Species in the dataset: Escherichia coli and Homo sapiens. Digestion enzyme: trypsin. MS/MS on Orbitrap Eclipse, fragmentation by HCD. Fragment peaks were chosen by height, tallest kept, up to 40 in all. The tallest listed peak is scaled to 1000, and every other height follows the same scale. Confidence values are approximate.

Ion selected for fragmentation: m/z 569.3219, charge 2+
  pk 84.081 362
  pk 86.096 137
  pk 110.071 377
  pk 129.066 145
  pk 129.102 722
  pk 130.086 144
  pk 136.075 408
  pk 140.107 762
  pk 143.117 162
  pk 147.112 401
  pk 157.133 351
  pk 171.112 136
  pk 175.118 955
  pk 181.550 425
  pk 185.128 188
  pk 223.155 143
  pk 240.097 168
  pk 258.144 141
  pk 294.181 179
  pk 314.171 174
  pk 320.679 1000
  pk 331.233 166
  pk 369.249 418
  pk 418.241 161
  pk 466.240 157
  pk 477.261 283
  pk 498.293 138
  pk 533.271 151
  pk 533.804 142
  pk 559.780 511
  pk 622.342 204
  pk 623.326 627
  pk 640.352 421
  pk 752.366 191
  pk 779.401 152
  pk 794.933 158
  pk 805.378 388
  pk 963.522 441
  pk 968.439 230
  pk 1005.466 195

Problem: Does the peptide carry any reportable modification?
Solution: Yes, specifically propionylation on K3.

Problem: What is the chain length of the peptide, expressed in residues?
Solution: Residues: 9.

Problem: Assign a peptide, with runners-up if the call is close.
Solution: ALK[+56.0262]EPPRDR [fairly high, 90%]

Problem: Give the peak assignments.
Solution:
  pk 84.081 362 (none)
  pk 86.096 137 (imm. L/I)
  pk 110.071 377 (none)
  pk 129.066 145 (none)
  pk 129.102 722 (none)
  pk 130.086 144 (none)
  pk 136.075 408 (none)
  pk 140.107 762 (none)
  pk 143.117 162 (none)
  pk 147.112 401 (none)
  pk 157.133 351 (a2)
  pk 171.112 136 (none)
  pk 175.118 955 (y1)
  pk 181.550 425 (none)
  pk 185.128 188 (b2)
  pk 223.155 143 (none)
  pk 240.097 168 (none)
  pk 258.144 141 (none)
  pk 294.181 179 (none)
  pk 314.171 174 (int. K[+56.0262]E)
  pk 320.679 1000 (y5^2)
  pk 331.233 166 (none)
  pk 369.249 418 (b3)
  pk 418.241 161 (none)
  pk 466.240 157 (int. PPRD)
  pk 477.261 283 (y7^2)
  pk 498.293 138 (b4)
  pk 533.271 151 (none)
  pk 533.804 142 (y8^2)
  pk 559.780 511 (none)
  pk 622.342 204 (y5-18)
  pk 623.326 627 (y5-17)
  pk 640.352 421 (y5)
  pk 752.366 191 (y6-17)
  pk 779.401 152 (none)
  pk 794.933 158 (none)
  pk 805.378 388 (none)
  pk 963.522 441 (b8)
  pk 968.439 230 (none)
  pk 1005.466 195 (none)

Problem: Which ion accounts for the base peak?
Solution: The peak at m/z 320.679 is assigned to y5^2, which represents the last 5 residues (PPRDR), charge 2+.

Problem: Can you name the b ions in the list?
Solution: b2, b3, b4 and b8.

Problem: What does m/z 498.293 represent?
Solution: m/z: 498.293 | Ion: b4 | Description: the first 4 residues (ALKE), charge 1+

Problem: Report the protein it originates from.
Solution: Large ribosomal subunit protein uL11 (RPL12, P30050, Homo sapiens), residues 84 to 92.